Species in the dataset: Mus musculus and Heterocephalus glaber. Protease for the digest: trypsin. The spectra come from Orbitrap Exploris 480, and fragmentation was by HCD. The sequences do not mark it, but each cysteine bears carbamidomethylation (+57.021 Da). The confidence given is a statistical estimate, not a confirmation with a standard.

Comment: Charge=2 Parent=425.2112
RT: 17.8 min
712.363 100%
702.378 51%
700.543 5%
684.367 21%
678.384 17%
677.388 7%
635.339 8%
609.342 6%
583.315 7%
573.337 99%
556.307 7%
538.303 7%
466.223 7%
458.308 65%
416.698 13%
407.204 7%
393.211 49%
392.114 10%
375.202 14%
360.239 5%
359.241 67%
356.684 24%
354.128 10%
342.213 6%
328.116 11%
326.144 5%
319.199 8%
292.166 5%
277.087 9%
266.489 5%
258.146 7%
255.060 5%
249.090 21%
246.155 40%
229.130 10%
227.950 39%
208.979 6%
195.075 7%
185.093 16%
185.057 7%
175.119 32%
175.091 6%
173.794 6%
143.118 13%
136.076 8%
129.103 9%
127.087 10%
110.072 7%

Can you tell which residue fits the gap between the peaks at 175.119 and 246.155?
The separation is 71.036, consistent with alanine (A) at residue mass 71.037.

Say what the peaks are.
175.119 y1; 246.155 y2; 359.241 y3; 458.308 y4; 573.337 y5; 702.378 y6; 277.087 b2; 392.114 b3; 229.130 y2-NH3; 342.213 y3-NH3; 556.307 y5-NH3; 684.367 y6-H2O; 328.116 b3-CH4SO; 249.090 a2; 393.211 prec-CH4SO 2+; 416.698 prec-NH3 2+

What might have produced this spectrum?
1. M[Oxidation]EDVIAR (confident, 99%)

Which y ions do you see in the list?
y1, y2, y3, y4, y5 and y6.

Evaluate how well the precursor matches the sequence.
Error +1.9 ppm vs. calculated m/z 425.2104.

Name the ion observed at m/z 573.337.
You are looking at y5 at m/z 573.337, which corresponds to the last 5 residues (DVIAR), charge 1+.

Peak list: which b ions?
b2 and b3.